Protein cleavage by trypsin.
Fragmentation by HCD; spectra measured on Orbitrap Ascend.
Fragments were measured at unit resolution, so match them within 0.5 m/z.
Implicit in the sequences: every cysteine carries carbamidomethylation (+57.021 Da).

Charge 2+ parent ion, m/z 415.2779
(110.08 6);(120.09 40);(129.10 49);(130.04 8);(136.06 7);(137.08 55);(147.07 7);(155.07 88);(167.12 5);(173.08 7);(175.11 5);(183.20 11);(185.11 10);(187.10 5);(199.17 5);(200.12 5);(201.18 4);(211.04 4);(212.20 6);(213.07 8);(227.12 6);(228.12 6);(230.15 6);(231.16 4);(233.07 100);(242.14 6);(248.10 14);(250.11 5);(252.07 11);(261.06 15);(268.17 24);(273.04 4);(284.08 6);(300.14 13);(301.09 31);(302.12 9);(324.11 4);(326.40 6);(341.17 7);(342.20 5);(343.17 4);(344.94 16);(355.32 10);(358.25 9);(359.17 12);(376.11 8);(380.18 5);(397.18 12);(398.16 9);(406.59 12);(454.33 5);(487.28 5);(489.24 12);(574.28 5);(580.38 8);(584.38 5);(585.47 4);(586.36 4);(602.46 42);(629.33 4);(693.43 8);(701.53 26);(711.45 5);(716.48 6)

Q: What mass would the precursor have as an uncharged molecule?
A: 828.541 Da, which is the difference m/z − 1.00728 multiplied by 2.

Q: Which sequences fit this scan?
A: KVLIQTK - 0.90

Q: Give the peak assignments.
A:
mz,ion
147.07,y1
248.10,y2
376.11,y3
489.24,y4
602.46,y5
701.53,y6
228.12,b2
341.17,b3
454.33,b4
129.10,y1-H2O
230.15,y2-H2O
358.25,y3-H2O
359.17,y3-NH3
584.38,y5-H2O
211.04,b2-NH3
324.11,b3-NH3
200.12,a2
406.59,parent-H2O++

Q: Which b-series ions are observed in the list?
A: b2, b3 and b4.

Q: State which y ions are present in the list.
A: y1, y2, y3, y4, y5 and y6.

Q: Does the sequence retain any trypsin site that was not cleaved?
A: The missed-cleavage count is 1, with no cut after K1.